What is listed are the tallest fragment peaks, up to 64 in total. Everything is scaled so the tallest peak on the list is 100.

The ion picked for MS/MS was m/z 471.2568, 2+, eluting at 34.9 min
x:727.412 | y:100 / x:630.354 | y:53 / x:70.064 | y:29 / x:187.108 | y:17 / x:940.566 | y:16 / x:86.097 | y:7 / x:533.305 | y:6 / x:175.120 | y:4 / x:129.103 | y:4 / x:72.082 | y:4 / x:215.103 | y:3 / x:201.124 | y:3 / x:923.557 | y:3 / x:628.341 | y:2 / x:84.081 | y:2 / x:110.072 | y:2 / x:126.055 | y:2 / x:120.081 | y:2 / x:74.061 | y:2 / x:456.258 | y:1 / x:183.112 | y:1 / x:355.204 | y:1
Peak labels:
m/z 175.120: y1 +R
m/z 533.305: y5
m/z 630.354: y6 +P
m/z 727.412: y7 +P
m/z 215.103: b2 +DV
m/z 355.204: y7-H2O^2+
m/z 187.108: a2
m/z 183.112: VT-H2O internal
m/z 201.124: VT internal
m/z 70.064: imm(P)
m/z 72.082: imm(V)
m/z 74.061: imm(T)
Sequence: DVPPSAVTR - confident
Mods: none; Molecular formula: C40H68N12O14; Bonds covered: 4 of 8; Source protein: Phosphatidylinositol-3-phosphatase SAC1 (SACM1L, Q9NTJ5); Residues: 47-55; Organism: Homo sapiens; Neutral mass: 940.499 Da; Residues the ladder does not order: D1-V2, S5-T8

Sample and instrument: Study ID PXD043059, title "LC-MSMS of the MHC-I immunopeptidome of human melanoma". Sample: Homo sapiens. Sample conditions: extract: MHC class I immunoprecipitated peptides. Data were acquired on peptides that had not been treated with a protease. Analysis was carried out on orbitrap.